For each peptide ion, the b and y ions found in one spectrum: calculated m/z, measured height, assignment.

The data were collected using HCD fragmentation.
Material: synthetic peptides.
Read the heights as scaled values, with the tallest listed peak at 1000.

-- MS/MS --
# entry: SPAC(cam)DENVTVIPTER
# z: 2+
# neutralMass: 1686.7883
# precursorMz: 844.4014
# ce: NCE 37
               m/z relative abundance              label
========================================================
           175.119                260                 y1
           185.092                320                 b2
           256.129                220                 b3
           304.162                 40                 y2
           405.209                 40                 y3
           416.160                 60                 b4
           502.262               1000                 y4
           531.187                 80                 b5
           615.346                330                 y5
           660.229                 50                 b6
           714.414                170                 y6
           774.272                 50                 b7
           815.462                580                 y7
           873.341                 40                 b8
           914.531                200                 y8
          1028.573                240                 y9
          1157.616                190                y10
          1272.643                190                y11
          1432.674                150                y12
          1503.711                120                y13

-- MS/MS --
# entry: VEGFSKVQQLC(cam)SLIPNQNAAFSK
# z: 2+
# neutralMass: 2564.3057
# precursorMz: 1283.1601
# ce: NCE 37
               m/z relative abundance              label
========================================================
           147.113                 60                 y1
           229.118                 90                 b2
           234.145                140                 y2
           286.140                140                 b3
           381.213                160                 y3
           433.208                 30                 b4
           452.250                170                 y4
           520.240                 40                 b5
           523.287                130                 y5
           637.330                130                 y6
           648.335                100                 b6
           747.404                230                 b7
           765.389                 90                 y7
           875.462                110                 b8
           879.432                 50                 y8
           976.485               1000                 y9
          1003.521                 40                 b9
          1089.569                 90                y10
          1116.605                 40                b10
          1449.715                 40                y13
          1589.836                 40                b14

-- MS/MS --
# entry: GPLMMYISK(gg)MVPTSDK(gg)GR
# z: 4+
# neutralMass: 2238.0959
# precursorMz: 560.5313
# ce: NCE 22
               m/z relative abundance              label
========================================================
           155.081                260                 b2
           232.140                 90                 y2
           268.166                230                 b3
           295.156                 50               y4++
           338.672                100               y5++
           399.206                 90                 b4
           437.723               1000               y7++
           449.566                 90             y10+++
           474.278                110                 y3
           478.577                210             y11+++
           487.257                220               y8++
           516.272                110             y12+++
           530.247                120                 b5
           552.777                100               y9++
           568.286                 60               b9++
           570.626                 70             y13+++
           589.305                130                 y4
           614.306                180             y14+++
           657.987                250             y15+++
           673.846                140              y10++
           676.337                320                 y5
           683.340                120              b11++
           693.310                370                 b6
           695.681                310             y16+++
           717.362                500              y11++
           773.904                180              y12++
           777.385                120                 y6
           806.394                200                 b7
           855.436                140              y13++
           874.438                450                 y7
           893.426                 80                 b8
           920.956                 90              y14++
           973.506                 70                 y8